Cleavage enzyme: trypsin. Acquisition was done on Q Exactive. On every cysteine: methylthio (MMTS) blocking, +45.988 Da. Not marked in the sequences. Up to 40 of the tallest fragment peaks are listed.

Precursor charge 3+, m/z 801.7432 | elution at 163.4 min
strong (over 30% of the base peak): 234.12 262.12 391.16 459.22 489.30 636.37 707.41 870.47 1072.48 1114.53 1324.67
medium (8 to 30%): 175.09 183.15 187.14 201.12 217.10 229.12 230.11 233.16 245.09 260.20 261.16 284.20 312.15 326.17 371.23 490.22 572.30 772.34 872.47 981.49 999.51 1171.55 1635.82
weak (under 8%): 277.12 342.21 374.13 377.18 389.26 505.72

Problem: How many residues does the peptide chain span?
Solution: Number of residues: 20.

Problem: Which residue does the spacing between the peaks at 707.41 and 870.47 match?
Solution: Delta = 163.06; match: tyrosine (Y) (residue mass 163.06).

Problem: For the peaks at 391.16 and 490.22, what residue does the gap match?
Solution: The gap is 99.06, which matches valine (V), residue mass 99.07.

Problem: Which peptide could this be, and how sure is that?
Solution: NFEVLFLTDPIDEYAFTQLK
Posterior probability: 99%
Also possible: none close

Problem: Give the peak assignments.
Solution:
201.12: int. EV-CO
229.12: int. EV
230.11: int. TQ
233.16: int. LF-CO
234.12: a2
245.09: b2-NH3
260.20: y2
261.16: int. LF
262.12: b2
277.12: int. FE
326.17: int. DPI
371.23: y3-NH3
374.13: b3-NH3
391.16: b3
489.30: y4
490.22: b4
636.37: y5
707.41: y6
870.47: y7
981.49: y8-H2O
999.51: y8
1114.53: y9
1324.67: y11
1635.82: y14-H2O

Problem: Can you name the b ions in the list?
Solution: b2, b3 and b4.

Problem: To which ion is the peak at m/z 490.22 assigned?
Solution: Peak at m/z 490.22, assigned b4: the first 4 residues (NFEV), charge 1+.